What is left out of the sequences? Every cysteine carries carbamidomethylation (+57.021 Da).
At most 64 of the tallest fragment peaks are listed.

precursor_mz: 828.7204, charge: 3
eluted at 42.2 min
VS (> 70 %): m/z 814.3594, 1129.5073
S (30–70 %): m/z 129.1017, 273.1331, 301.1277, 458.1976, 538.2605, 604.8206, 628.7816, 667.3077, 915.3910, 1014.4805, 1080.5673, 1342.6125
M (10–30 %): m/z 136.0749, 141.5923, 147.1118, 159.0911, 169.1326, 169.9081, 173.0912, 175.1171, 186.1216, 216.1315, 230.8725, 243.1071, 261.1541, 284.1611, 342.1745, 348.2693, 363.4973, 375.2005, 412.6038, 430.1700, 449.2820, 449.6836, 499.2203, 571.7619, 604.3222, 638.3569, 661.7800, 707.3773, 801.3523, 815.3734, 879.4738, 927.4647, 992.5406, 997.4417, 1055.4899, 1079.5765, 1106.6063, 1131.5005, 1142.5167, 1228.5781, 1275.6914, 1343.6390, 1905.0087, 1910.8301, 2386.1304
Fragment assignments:
129.10 → y1-H2O
136.07 → Y immonium
147.11 → y1
159.09 → W immonium
243.11 → internal QN
261.15 → y2
273.13 → a2
301.13 → b2
342.17 → internal NVQ
375.20 → y3
430.17 → b3
449.68 → b7-NH3^2
458.20 → b7^2
499.22 → b8-NH3^2
538.26 → y4
571.76 → b9^2
628.78 → b10^2
667.31 → y5
801.35 → b6
814.36 → y6
915.39 → b7
927.46 → y7
997.44 → b8-NH3
1014.48 → y8
1055.49 → b17^2
1129.51 → y9
1142.52 → b9
1228.58 → y10
1342.61 → y11
Potential peptides:
1) NWEKENNVQNVDSIFEYNNK	99%
Modified residues: none; Calculated monoisotopic mass: 2483.1353 Da; Error: +1.6 ppm; Intensity explained: 66%; Backbone bonds with an ion: 15 of 19; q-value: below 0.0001; Taxon: Caenorhabditis elegans; Order not fixed by the main ion series: N1-W2, K4-N6, V8-Q9

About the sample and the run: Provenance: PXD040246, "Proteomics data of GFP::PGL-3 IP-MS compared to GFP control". The sample was prepared from Caenorhabditis elegans. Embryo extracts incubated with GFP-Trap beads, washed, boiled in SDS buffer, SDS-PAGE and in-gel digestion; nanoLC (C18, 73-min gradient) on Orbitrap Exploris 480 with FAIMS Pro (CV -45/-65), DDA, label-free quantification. Sample details: material: embryos; treatment: heat stress (26 °C); extract: GFP-Trap immunoprecipitation. Proteolytic enzyme: trypsin. Setup: Orbitrap Exploris 480, HCD.